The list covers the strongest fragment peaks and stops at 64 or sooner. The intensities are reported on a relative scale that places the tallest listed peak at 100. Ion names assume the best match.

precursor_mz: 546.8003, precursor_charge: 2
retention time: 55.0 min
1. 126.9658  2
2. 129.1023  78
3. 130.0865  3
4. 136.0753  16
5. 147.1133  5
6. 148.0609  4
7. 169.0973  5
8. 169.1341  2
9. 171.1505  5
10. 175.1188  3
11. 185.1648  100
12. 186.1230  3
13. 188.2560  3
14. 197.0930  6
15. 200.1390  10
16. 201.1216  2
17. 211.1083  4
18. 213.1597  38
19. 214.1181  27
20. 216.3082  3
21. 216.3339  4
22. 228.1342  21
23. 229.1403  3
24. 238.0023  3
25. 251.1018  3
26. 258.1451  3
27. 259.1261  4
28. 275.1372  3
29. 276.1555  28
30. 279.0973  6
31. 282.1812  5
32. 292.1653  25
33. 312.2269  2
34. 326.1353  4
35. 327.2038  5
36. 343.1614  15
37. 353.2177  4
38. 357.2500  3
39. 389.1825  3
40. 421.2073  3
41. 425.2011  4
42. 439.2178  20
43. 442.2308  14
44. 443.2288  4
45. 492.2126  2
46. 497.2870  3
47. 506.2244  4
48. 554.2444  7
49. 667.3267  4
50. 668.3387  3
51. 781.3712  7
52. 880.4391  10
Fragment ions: a2 = 185.1648; b2 = 213.1597; y2 = 276.1555; internal VN = 214.1181; internal YK = 292.1653; internal NL = 228.1342; y3 = 439.2178; imm Y = 136.0753; internal NLD = 343.1614; internal VNLD = 442.2308; internal NL-CO = 200.1390; y7 = 880.4391; y6 = 781.3712; y4 = 554.2444; internal DY = 279.0973; internal VNL = 327.2038; y5 = 667.3267; y1 = 148.0609; internal NLDY = 506.2244; y2-NH3 = 259.1261; y3-H2O = 421.2073; internal DY-CO = 251.1018; internal VN-CO = 186.1230; internal NL iso1 = 229.1403; y2-H2O = 258.1451; b3 = 312.2269
Putative IDs:
1) LVVNLDYKE | 0.99
Modifications: none; Explained intensity: 70%; Backbone bonds with an ion: 7 of 8; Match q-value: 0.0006; Neutral mass: 1091.586 Da; Order taken from the database: L1-V2

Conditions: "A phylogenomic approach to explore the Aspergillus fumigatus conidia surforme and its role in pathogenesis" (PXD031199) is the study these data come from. Sample details: material: conidial surface peptides (trypsin shaving); medium: potato dextrose agar. The protease used was trypsin. What were the spectra measured on? Q Exactive HF.